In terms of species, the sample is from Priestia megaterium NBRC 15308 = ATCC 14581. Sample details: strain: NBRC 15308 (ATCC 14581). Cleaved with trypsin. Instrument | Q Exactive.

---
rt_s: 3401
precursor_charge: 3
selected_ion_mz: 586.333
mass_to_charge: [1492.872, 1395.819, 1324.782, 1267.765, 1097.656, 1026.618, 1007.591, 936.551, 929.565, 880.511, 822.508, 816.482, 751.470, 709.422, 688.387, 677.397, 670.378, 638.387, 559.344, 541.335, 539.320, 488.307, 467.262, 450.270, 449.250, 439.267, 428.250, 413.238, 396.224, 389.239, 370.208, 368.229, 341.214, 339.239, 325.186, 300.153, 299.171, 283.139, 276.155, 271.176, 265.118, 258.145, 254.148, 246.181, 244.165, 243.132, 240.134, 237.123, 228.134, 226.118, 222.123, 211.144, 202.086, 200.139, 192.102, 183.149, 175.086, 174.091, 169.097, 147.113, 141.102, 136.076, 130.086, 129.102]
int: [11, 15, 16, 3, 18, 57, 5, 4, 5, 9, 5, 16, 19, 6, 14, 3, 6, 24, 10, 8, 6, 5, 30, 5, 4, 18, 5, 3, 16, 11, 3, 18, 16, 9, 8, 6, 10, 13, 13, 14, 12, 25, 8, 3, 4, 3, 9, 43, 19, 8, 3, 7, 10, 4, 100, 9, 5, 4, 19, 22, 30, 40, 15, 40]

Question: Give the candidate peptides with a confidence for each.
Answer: YTPAGGLAPLKEAVIEK (firm, 99%)

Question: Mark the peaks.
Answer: {"147.113": "y(1)", "276.155": "y(2)", "389.239": "y(3)", "488.307": "y(4)", "559.344": "y(5)", "688.387": "y(6)", "816.482": "y(7)", "929.565": "y(8)", "1026.618": "y(9)", "1097.656": "y(10)", "1267.765": "y(12)", "1324.782": "y(13)", "1395.819": "y(14)", "1492.872": "y(15)", "265.118": "b(2)", "129.102": "y(1)-18", "130.086": "y(1)-17", "258.145": "y(2)-18", "541.335": "y(5)-18", "670.378": "y(6)-18", "237.123": "a(2)", "141.102": "internal-PA-28", "169.097": "internal-PA", "183.149": "internal-PL-28", "211.144": "internal-PL", "226.118": "internal-PAG", "228.134": "internal-GGL", "243.132": "internal-IE", "283.139": "internal-PAGG", "299.171": "internal-AGGL", "300.153": "internal-EAV", "339.239": "internal-PLK", "396.224": "internal-PAGGL", "413.238": "internal-EAVI", "428.250": "internal-KEAV", "467.262": "internal-PAGGLA", "539.320": "internal-PLKEA", "638.387": "internal-PLKEAV", "136.076": "Y immonium"}

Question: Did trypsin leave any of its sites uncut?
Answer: 1, after K11.